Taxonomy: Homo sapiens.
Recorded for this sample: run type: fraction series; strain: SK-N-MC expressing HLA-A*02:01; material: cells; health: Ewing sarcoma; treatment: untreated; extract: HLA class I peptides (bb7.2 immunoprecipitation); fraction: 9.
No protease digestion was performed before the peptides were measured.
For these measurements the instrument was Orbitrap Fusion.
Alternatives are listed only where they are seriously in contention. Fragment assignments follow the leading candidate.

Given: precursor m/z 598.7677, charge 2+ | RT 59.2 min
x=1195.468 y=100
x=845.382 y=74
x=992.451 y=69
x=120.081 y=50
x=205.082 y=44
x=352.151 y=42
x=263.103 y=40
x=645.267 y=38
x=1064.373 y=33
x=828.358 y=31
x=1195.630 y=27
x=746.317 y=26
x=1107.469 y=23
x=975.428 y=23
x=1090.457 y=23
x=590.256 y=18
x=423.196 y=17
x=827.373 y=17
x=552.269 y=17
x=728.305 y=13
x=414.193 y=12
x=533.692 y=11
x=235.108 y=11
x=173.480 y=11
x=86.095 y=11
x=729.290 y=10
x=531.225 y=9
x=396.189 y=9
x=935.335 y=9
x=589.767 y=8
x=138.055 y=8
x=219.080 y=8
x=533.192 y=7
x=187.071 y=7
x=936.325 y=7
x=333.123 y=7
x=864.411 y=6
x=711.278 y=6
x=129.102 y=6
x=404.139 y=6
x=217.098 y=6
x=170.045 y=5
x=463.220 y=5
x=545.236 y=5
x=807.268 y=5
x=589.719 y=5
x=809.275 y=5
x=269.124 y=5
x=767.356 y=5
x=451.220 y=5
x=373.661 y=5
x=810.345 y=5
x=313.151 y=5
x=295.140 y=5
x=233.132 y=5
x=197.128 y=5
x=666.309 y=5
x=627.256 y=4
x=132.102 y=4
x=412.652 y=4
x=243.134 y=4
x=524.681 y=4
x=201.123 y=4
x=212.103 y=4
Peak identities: F immonium at 120.08, y2-18 at 187.07, int TV at 201.12, y2 at 205.08, int NP at 212.10, b2 at 219.08, int FD-28 at 235.11, int FD at 263.10, b3-64 at 269.12, int NPT-18 at 295.14, int NPT at 313.15, b3 at 333.12, y3 at 352.15, y4 at 451.22, int TVFD at 463.22, b5 at 531.23, y5 at 552.27, parent-18^2+ at 589.77, parent-17^2+ at 590.26, b6-18 at 627.26, b6 at 645.27, y6 at 666.31, b7-18 at 728.31, b7-17 at 729.29, b7 at 746.32, y7 at 767.36, b8-18 at 827.37, b8-17 at 828.36, b8 at 845.38, y8 at 864.41, b9-17 at 975.43, b9 at 992.45, b10-17 at 1090.46, b10 at 1107.47
Suggested sequence: AM(ox)NPTNTVFDA
Confidence: confident, 99%
Calculated mass: 1195.5179 Da
Error: +2.4 ppm
Bond coverage: 9 of 10
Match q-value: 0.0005
Protein: Heat shock cognate 71 kDa protein (HSPA8, P11142)
Protein's organism: Homo sapiens
Stretches of unproven order: A1-M2